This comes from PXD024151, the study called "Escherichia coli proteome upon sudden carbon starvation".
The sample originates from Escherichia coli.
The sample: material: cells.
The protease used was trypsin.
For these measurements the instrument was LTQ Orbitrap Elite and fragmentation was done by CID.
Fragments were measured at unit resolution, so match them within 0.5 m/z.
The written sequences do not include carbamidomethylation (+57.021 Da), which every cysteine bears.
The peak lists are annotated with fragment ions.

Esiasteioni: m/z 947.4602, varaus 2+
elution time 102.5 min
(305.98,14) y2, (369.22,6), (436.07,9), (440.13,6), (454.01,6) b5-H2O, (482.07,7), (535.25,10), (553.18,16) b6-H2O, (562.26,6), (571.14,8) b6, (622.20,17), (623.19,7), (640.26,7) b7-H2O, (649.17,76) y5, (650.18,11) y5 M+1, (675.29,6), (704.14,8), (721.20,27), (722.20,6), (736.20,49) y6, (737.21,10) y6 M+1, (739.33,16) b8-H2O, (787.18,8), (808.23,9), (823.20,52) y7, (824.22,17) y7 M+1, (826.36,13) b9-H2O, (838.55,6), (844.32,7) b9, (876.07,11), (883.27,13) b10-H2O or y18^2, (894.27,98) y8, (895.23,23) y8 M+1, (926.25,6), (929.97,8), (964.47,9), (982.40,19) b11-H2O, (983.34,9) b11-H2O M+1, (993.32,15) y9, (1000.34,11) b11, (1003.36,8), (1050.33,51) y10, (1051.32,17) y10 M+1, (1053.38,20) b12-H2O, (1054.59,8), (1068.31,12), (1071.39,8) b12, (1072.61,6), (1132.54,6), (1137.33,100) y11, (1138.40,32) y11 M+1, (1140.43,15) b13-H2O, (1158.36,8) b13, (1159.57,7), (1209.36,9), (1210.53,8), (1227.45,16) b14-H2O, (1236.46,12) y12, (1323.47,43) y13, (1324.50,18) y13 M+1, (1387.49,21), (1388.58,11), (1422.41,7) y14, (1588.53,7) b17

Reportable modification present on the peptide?
No.

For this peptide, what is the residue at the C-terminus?
Arginine, symbol R.

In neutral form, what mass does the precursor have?
The m/z less the proton mass (1.00728), all multiplied by 2, is 1892.906 Da.

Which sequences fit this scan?
EAIGTVSVSGVASSPMDMR (0.99)

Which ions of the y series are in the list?
y2, y5, y6, y7, y8, y9, y10, y11, y12, y13 and y14.

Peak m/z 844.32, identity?
m/z 844.32, ion b9, the first 9 residues (EAIGTVSVS), charge 1+.

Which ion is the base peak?
The peak at m/z 1137.33 comes from y11, that is, the last 11 residues (SGVASSPMDMR), charge 1+.

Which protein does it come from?
Uncharacterized protein YhcN (yhcN, P64614), residues 35 to 53.